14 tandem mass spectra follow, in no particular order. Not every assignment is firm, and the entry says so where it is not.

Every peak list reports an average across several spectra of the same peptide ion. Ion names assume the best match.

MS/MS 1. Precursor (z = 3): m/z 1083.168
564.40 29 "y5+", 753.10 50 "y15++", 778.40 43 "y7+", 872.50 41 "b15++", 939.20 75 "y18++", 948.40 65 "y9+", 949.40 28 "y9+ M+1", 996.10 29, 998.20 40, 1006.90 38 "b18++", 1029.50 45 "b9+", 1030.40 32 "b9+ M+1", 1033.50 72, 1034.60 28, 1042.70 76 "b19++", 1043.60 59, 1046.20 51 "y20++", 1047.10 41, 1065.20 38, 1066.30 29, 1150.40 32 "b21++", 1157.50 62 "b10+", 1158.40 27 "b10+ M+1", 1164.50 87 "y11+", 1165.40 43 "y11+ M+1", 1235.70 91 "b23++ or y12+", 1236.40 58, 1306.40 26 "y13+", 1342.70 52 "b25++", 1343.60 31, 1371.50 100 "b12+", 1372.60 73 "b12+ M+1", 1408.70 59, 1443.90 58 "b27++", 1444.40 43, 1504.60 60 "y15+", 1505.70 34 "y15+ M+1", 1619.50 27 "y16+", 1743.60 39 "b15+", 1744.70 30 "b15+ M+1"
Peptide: DRPSESDELQTIQEDPTAASEGLDVMASQK
Posterior probability: 0.90
Explained intensity: 73%

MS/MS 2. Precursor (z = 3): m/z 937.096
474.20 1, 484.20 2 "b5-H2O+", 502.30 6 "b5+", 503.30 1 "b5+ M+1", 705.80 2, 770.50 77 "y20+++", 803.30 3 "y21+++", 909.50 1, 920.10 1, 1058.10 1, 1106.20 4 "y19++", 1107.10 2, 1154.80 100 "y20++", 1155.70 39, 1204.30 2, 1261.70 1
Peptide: DATDVPPPPC[+57.0215]QTPAGPETEEEPYRR
Posterior probability: 0.60

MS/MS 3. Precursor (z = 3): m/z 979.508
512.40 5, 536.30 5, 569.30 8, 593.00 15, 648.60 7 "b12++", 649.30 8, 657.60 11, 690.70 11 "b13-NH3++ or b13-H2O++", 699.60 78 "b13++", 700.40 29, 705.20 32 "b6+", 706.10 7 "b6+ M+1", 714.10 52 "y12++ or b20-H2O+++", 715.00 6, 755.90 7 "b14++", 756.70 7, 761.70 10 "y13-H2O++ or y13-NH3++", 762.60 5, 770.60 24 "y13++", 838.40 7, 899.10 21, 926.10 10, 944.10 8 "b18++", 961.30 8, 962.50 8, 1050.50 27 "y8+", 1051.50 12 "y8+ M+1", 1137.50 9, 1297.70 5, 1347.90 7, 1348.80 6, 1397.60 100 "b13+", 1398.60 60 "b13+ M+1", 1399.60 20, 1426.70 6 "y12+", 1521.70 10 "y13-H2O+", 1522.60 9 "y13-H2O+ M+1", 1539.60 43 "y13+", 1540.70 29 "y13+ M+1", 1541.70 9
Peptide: FLPLSM[+15.9949]TNHAAPTIFGTARDKAELYR
Posterior probability: 0.60

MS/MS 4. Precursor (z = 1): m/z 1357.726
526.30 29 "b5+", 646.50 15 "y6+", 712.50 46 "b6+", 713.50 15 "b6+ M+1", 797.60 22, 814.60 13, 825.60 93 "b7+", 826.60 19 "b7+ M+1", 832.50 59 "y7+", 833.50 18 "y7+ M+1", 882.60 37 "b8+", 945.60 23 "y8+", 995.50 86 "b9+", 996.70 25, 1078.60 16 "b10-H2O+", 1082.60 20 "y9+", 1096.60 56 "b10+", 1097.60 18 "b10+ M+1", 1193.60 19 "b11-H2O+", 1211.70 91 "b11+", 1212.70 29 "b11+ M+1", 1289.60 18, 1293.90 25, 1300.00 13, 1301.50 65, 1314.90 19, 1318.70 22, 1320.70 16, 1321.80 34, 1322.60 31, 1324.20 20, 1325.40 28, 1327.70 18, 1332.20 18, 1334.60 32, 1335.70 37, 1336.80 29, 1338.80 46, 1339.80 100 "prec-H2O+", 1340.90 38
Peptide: GAFHIWIGLTDK
Posterior probability: 0.99
Explained intensity: 58%; Protein: Asialoglycoprotein receptor 2 (Asgr2, P08290); Protein positions: 222-233

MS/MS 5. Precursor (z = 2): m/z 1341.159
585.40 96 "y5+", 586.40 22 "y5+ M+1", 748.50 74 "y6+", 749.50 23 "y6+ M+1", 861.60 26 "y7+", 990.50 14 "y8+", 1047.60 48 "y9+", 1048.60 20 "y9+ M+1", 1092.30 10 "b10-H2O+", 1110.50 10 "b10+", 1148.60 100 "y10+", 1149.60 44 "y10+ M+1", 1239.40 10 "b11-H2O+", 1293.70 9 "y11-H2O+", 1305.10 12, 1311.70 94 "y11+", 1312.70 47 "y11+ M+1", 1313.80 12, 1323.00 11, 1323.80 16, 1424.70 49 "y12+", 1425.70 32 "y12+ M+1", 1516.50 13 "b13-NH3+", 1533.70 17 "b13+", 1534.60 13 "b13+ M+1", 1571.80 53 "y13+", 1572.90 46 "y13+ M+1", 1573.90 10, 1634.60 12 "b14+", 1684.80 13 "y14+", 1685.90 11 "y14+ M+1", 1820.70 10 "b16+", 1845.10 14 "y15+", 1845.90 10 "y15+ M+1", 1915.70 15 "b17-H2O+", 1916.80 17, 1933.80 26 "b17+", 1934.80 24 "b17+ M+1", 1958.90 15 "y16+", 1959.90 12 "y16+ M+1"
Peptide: GC[+57.0215]LASSFNC[+57.0215]IFLYTGELYPTVIR
Posterior probability: 0.99
Explained intensity: 93%; Protein: Solute carrier family 22 member 6 (Slc22a6, O35956); Protein positions: 432-454

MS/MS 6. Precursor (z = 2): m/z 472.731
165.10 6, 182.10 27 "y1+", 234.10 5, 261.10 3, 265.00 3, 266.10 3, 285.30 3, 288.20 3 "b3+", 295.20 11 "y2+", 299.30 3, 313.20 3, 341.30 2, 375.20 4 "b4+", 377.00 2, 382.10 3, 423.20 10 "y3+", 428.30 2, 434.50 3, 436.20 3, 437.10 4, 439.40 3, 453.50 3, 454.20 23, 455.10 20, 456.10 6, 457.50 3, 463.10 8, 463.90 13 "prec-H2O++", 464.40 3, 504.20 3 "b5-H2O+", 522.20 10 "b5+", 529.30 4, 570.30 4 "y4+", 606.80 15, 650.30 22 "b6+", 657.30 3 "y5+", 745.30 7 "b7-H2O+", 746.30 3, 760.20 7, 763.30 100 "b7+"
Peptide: ALCSFQIY
Posterior probability: 0.99
Explained intensity: 60%; Protein: Cystatin-C (Cst3, P14841); Protein positions: 115-122

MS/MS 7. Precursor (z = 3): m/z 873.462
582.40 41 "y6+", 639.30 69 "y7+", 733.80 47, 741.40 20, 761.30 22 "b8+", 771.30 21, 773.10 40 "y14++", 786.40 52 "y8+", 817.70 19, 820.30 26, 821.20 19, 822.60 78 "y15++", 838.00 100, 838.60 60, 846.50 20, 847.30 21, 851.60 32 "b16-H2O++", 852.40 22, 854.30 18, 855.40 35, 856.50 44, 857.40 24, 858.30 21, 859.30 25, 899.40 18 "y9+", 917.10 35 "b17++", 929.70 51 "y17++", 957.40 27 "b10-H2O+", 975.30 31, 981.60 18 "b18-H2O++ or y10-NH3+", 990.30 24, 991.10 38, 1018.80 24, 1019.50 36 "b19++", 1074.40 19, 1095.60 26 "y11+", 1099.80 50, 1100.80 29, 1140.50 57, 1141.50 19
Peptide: FSSAVGLVTIVEC[+57.0215]C[+57.0215]PVLFGPPLAGK
Posterior probability: 0.90
Explained intensity: 39%; Protein: Monocarboxylate transporter 2 (Slc16a7, Q63344); Protein positions: 375-399

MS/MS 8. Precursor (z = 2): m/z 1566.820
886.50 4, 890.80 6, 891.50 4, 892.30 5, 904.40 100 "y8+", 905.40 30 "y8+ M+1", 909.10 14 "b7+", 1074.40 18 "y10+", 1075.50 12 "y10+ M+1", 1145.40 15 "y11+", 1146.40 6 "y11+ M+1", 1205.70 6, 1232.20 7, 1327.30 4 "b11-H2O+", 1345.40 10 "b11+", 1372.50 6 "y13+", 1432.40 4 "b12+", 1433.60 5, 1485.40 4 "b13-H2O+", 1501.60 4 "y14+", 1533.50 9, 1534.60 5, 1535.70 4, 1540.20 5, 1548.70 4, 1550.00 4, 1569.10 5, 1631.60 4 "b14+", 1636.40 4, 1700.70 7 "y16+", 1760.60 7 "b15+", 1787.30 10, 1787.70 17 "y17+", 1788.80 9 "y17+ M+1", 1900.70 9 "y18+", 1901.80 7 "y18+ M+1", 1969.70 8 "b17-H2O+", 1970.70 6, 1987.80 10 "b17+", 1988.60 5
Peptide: EFM[+15.9949]GELWPLLLSAQENIAGIPSAFLELK
Posterior probability: 0.90
Explained intensity: 76%

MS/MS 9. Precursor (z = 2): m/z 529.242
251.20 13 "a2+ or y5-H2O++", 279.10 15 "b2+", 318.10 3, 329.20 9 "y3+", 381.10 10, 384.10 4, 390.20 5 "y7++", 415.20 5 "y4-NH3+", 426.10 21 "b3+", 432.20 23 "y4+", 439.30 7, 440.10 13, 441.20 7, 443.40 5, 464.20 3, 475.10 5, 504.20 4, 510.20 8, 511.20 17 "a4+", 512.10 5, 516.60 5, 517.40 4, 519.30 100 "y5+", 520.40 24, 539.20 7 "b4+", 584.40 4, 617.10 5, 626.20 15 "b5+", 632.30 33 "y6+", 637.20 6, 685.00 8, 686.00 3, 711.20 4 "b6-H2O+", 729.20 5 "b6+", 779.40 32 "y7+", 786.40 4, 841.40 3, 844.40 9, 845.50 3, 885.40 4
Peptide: DYFISCPGR
Posterior probability: 0.99
Explained intensity: 66%; Protein: Hemopexin (Hpx, P20059); Protein positions: 225-233

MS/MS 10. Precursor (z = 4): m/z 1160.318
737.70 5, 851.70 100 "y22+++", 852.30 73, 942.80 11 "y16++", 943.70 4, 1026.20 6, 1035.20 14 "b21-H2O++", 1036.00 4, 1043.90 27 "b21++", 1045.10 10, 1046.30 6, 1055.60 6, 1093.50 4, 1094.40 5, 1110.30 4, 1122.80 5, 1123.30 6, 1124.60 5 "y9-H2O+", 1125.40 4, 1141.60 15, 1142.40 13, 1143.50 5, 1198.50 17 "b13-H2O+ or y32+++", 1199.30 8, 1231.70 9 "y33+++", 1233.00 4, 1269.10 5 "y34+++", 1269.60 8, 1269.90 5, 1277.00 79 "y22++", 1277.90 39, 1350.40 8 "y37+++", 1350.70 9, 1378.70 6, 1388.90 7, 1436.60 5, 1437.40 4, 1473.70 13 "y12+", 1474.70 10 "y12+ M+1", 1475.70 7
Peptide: DSEGSDGGELVLGGSDPDHYVPPLTFIPVTIPAYWQVHMQSVK
Posterior probability: 0.90
Explained intensity: 52%

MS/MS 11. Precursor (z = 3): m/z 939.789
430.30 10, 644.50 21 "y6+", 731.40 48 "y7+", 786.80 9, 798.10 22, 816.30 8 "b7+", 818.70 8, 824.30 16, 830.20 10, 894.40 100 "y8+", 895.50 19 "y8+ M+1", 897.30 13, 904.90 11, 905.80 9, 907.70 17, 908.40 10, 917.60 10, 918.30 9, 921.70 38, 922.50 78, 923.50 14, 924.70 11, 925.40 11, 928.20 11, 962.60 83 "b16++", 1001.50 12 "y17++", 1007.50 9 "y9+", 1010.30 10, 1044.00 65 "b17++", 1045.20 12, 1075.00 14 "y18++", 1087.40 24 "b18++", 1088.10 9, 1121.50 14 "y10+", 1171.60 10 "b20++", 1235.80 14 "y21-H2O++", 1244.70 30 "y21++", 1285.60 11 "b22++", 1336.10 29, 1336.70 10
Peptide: ESIPLEFSEDC[+57.0215]LYLNIYSPADLTK
Posterior probability: 0.90
Explained intensity: 55%; Protein: Carboxylesterase 1C (Ces1c, P10959); Protein positions: 106-129

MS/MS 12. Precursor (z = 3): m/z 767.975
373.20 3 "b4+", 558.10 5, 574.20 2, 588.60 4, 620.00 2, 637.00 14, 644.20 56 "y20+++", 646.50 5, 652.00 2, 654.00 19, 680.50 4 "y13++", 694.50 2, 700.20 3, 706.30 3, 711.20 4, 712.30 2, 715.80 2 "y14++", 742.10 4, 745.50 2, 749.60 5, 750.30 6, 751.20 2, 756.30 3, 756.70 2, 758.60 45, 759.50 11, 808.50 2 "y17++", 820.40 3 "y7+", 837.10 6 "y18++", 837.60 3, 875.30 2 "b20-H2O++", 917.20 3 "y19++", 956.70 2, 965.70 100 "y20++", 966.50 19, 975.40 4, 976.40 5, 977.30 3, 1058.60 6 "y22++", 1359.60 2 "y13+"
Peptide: GEGEPC[+57.0215]GGGAAGGGHC[+57.0215]APGMEC[+57.0215]VK
Posterior probability: 0.90
Explained intensity: 51%

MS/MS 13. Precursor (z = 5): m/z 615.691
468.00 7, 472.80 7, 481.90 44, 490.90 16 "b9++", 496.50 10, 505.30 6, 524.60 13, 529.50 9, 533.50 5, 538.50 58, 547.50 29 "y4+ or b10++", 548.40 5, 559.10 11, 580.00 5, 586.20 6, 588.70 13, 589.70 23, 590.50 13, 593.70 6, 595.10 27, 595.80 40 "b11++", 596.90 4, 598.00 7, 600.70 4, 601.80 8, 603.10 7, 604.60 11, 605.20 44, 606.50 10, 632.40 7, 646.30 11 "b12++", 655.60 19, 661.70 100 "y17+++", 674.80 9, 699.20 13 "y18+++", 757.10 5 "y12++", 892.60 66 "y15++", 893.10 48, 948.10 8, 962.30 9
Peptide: EGGHIAYDHLPTPSSPHESEKEEC[+57.0215]VRI
Posterior probability: 0.90
Explained intensity: 38%; Protein: Arginase-2, mitochondrial (Arg2, O08701); Protein positions: 328-354

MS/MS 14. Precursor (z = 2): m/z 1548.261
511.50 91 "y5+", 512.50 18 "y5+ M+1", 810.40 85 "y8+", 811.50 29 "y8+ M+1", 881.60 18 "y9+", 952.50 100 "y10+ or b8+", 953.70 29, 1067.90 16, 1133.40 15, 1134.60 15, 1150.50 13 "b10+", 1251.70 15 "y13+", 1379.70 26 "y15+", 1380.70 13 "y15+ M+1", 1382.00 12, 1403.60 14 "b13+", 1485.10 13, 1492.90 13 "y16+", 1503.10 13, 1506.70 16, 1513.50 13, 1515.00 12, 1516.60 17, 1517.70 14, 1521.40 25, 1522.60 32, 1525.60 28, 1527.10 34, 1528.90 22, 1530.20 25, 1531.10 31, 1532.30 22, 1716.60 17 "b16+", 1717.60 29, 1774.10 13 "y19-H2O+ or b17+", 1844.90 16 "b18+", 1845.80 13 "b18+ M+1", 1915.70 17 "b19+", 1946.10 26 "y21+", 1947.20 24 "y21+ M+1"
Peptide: C[+57.0215]FYLGHSSPTPGVEALGAALDAAPSDPVPAK
Posterior probability: 0.90
Explained intensity: 57%; Protein: Long-chain fatty acid transport protein 5 (Slc27a5, Q9ES38); Protein positions: 249-279

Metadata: The analysed material came from Rattus norvegicus. Fragmentation by CID. MS2 resolution: low (0.5 m/z tolerance).